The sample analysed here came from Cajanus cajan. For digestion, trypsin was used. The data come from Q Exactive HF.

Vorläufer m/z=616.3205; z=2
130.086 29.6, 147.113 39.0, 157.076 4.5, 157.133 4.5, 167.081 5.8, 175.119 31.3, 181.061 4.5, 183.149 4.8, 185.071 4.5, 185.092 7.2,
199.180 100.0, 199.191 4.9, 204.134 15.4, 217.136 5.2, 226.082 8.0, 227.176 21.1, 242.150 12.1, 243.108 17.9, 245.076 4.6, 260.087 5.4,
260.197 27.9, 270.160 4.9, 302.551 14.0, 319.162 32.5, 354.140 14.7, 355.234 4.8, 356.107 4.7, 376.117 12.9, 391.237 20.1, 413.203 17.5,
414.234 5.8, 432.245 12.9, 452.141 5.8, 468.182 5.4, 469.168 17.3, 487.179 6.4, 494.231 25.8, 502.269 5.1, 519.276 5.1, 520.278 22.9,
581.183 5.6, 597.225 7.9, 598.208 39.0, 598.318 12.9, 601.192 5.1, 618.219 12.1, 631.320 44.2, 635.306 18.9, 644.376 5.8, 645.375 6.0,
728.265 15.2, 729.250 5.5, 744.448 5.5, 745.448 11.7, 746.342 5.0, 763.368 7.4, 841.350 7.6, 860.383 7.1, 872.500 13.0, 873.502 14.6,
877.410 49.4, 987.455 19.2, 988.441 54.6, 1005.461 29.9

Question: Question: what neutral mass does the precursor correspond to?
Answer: It comes to 1230.626 Da, via (m/z − 1.00728) × 2.

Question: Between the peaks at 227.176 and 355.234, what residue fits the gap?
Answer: Spacing 128.058 -> glutamine (Q), residue mass 128.059.

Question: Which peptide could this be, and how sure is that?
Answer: LIQNQDEMIK (prob. 99%)

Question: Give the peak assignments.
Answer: y1+ = 147.11; y2+ = 260.20; y3+ = 391.24; y4+ = 520.28; y5+ = 635.31; y6+ = 763.37; y7+ = 877.41; y8+ = 1005.46; b2+ = 227.18; b3+ = 355.23; y1-NH3+ = 130.09; y4-H2O+ = 502.27; y6-NH3+ = 746.34; y7-NH3+ = 860.38; y8-H2O+ = 987.46; y8-NH3+ = 988.44; y8-H2O++ = 494.23; a2+ = 199.18; int IQ = 242.15; int QN = 243.11; int DE = 245.08; int DEM = 376.12; int NQDE = 487.18

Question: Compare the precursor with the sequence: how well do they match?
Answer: That is an error of -1.1 ppm, since the calculated m/z is 616.3212.

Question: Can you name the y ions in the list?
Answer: y1, y2, y3, y4, y5, y6, y7 and y8.